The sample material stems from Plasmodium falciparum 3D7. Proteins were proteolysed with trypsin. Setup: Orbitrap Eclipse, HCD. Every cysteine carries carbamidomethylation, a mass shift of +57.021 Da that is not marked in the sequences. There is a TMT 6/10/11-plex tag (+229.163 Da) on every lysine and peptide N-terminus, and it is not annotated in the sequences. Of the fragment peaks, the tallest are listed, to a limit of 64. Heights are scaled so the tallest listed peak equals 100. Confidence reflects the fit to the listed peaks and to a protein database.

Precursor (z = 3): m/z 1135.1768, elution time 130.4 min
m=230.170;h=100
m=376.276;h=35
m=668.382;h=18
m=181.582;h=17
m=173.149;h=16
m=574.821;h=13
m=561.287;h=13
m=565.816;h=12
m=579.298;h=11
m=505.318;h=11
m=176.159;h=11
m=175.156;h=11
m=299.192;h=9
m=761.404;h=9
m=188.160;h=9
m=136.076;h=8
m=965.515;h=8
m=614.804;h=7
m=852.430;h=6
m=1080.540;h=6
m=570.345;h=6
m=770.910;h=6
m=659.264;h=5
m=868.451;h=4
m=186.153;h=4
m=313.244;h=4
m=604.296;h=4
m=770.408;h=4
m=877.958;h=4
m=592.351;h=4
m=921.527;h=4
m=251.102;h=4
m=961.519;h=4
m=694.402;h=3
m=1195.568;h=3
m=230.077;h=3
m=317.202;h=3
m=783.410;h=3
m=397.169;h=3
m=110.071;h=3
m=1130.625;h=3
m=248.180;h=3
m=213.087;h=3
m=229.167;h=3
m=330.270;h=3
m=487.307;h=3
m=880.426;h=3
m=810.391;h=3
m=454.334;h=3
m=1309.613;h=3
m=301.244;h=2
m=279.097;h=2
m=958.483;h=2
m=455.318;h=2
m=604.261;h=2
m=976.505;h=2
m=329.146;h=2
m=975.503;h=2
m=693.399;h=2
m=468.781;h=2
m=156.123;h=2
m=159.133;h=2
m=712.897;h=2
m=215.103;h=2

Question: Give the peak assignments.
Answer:
- 136.08: imm(Y)
- 230.17: cleaved tag
- 376.28: y1
- 397.17: b1
- 487.31: y2-H2O
- 505.32: y2
- 561.29: b3-H3PO4
- 565.82: b6-H3PO4 2+
- 570.35: internal DKP
- 604.26: internal PDIYD
- 614.80: b6 2+
- 659.26: b3
- 668.38: y3
- 761.40: b9-H3PO4 2+
- 783.41: y4
- 810.39: b9 2+
- 852.43: y5-H3PO4
- 868.45: b11-H3PO4 2+
- 965.52: y6-H3PO4
- 1080.54: y7-H3PO4
- 1130.63: b6-H3PO4
- 1195.57: y8-H3PO4
- 1309.61: y9-H3PO4

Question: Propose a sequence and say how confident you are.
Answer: S[Phospho]FDKPDIYDVDYNDDIS[Phospho]DYEK (confident)

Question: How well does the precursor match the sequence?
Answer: The error is +0.2 ppm relative to the theoretical m/z of 1135.1766.

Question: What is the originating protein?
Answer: peptidylprolyl isomerase (PF3D7_0812500, Q8IAW1), residues 520 to 540.

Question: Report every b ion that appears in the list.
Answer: b1, b3, b6 and b9.

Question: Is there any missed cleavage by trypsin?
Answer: Zero missed sites.